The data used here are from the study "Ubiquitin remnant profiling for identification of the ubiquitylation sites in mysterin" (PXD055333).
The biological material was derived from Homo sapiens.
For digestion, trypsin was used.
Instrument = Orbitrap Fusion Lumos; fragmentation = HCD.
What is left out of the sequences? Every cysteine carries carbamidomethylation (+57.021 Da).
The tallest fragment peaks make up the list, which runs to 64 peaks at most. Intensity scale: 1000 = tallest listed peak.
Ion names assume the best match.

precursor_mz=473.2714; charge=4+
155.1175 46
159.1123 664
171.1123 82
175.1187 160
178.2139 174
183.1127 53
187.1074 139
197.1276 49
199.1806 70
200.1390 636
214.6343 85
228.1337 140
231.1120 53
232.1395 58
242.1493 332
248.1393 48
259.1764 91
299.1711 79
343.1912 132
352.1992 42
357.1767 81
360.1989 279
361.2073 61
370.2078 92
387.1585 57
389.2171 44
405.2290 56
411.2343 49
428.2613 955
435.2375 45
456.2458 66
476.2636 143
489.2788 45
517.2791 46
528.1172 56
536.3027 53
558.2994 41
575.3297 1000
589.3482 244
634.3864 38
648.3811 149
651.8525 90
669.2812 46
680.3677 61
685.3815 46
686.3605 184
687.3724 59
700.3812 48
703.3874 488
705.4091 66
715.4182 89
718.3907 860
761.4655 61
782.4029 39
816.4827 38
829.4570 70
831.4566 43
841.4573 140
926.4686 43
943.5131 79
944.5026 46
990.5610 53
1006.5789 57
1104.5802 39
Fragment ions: y1 at 175.12, y3 at 360.20, y5 at 715.42, y6 at 829.46, y7 at 943.51, b2 at 187.11, b7^2 at 361.21, y7-17 at 926.47, b6-18 at 589.35, b7-18 at 703.39, b7-18^2 at 352.20, b8-18 at 816.48, b12-18^2 at 700.38, a2 at 159.11, IAN internal at 299.17
Proposed sequence: SVVALHNLINNK(+114.04)IANR
Reliability: 90%
Elemental formula: C81H140N28O24; Explained intensity: 27%; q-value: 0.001; Source protein: 26S proteasome non-ATPase regulatory subunit 7 (PSMD7, P51665); Location: 268-283; Species: Homo sapiens